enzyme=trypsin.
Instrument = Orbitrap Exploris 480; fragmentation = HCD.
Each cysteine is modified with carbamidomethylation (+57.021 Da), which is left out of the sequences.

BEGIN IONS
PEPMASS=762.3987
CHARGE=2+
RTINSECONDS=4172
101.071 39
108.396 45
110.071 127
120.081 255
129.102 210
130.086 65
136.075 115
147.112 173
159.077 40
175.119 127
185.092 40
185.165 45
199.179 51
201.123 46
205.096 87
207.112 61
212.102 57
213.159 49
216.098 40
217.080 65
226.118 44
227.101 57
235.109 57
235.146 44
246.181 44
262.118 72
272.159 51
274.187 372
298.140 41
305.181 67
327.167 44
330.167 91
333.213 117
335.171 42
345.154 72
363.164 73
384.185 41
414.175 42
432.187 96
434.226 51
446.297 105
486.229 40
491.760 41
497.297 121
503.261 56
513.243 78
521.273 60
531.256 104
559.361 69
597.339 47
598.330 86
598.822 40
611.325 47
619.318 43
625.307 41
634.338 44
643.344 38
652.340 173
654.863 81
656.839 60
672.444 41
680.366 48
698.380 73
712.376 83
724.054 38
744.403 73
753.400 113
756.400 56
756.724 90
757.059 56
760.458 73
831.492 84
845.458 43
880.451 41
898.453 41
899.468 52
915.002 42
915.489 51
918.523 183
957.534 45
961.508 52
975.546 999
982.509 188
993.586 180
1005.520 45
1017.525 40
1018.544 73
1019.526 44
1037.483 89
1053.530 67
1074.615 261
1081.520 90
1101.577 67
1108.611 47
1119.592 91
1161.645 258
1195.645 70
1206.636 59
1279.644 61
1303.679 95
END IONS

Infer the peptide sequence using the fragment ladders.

With a charge of 2+, the precursor at m/z 762.3987 amounts to 1522.783 Da as a neutral molecule.

y-ion ladder, read starting at the C-terminus, from H2O plus a proton (19.018):
y1 147.112: +128.094 = K
y2 246.181: +99.069 = V
y3 333.213: +87.032 = S
y4 446.297: +113.084 = L/I
y 760.458: +314.161 = a gap consistent with K + W
y 831.492: +71.034 = A
y 918.523: +87.031 = S
y 975.546: +57.023 = G
y 1074.615: +99.069 = V
y 1161.645: +87.030 = S
From the last y ion to the whole peptide (MH+): 362.15 = a stretch that the mass alone does not identify

b series | from N-terminus | start H+ (1.007):
b2 205.096: +204.089 = a gap consistent with F + G
b3 262.118: +57.022 = G
b4 363.164: +101.046 = T

Together the steps give <204.089>GTSVGSA<314.161>LSVK, with each open stretch written as its mass. Leu and Ile weigh the same, so both are written L.

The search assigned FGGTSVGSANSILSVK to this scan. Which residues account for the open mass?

204.089 Da is FG, whose residues add up to 204.090.
314.161 Da is NSI, whose residues add up to 314.159.
Whole peptide: calculated 1522.799 Da, measured 1522.783.

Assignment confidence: 0.90
Fragment assignments:
- immonium F, 120.081
- y1-H2O, 129.102
- y1-NH3, 130.086
- y1, 147.112
- b2, 205.096
- internal GGT, 216.098
- y2, 246.181
- b3, 262.118
- y3, 333.213
- a4, 335.171
- b4-H2O, 345.154
- b4, 363.164
- b5-H2O, 432.187
- y4, 446.297
- b6-H2O, 531.256
- prec-H2O++, 753.400
- y7, 760.458
- y8, 831.492
- y9, 918.523
- y10-H2O, 957.534
- y10, 975.546
- y11, 1074.615
- y12, 1161.645